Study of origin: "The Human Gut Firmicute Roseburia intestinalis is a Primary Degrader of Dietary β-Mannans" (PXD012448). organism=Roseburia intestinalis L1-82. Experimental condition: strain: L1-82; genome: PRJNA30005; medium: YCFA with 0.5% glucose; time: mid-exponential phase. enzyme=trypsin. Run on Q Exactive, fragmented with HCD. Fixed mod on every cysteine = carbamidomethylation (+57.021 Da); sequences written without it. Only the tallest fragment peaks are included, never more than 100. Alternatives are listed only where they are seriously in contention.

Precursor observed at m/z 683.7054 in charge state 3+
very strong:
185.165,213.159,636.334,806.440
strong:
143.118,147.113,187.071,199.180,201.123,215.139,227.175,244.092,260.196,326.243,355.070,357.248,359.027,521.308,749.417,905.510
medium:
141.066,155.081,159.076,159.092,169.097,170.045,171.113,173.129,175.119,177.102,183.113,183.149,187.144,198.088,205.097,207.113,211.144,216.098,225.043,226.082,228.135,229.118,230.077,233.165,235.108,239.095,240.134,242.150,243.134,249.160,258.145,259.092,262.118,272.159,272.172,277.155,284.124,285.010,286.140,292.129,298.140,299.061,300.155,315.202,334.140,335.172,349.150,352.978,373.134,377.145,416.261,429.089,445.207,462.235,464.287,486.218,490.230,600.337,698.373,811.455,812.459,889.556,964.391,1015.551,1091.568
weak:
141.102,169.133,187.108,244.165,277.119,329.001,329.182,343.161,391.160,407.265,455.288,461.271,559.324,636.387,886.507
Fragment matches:
y1: 147.113
y2: 260.196
y3: 407.265
y4: 464.287
y5: 521.308
y6: 636.334
y7: 749.417
y8: 806.440
y9: 905.510
y11: 1091.568
b2: 213.159
b3: 326.243
b7: 811.455
b9: 1015.551
a2: 185.165
internal DGG: 230.077
internal GGF: 262.118
internal GEV: 286.140
internal EFG: 334.140
internal GEVG: 343.161
internal ENE: 373.134
internal DGGF: 377.145
internal NEF: 391.160
internal VLIE: 455.288
internal IENE: 486.218
b7 13C: 812.459
Possible sequences: {"IVLIENEFGEVGIDGGFLK": "99%"}
Precursor error: +5.5 ppm
Matched intensity: 44%
Backbone bonds with an ion: 14 of 18
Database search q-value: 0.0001
Precursor neutral mass: 2048.094 Da